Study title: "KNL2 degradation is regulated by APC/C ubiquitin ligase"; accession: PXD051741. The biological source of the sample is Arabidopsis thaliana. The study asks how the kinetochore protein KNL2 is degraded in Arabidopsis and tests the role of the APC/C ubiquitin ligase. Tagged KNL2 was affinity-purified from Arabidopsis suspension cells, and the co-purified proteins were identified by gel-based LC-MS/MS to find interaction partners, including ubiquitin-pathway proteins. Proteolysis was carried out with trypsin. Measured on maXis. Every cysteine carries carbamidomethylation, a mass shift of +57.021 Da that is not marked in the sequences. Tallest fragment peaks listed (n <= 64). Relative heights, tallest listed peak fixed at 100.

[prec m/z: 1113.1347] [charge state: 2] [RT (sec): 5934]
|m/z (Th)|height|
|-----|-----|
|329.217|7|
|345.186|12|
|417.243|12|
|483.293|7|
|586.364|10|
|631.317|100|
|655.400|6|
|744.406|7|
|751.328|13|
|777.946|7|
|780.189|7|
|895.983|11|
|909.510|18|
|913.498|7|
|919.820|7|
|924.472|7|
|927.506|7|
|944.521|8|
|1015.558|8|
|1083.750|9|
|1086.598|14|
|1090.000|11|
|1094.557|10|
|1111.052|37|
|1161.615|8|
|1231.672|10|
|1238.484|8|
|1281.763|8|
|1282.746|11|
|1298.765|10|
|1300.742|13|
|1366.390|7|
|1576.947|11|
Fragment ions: y5 = 631.32 | y6 +I = 744.41 | y8 +LS = 944.52 | y9 +A = 1015.56 | y10 +A = 1086.60 | y12 +VL = 1298.77 | b9 = 927.51 | b13 = 1281.76 | b9-H2O = 909.51 | b16-H2O = 1576.95
Possible identities: {"DLQLIASSVVLAALSIPPFDR": "fairly high, 90%"}
Modified residues: none
Precursor mass error: +3.7 ppm
Matched intensity: 45%
Cleavages seen: 6 of 20
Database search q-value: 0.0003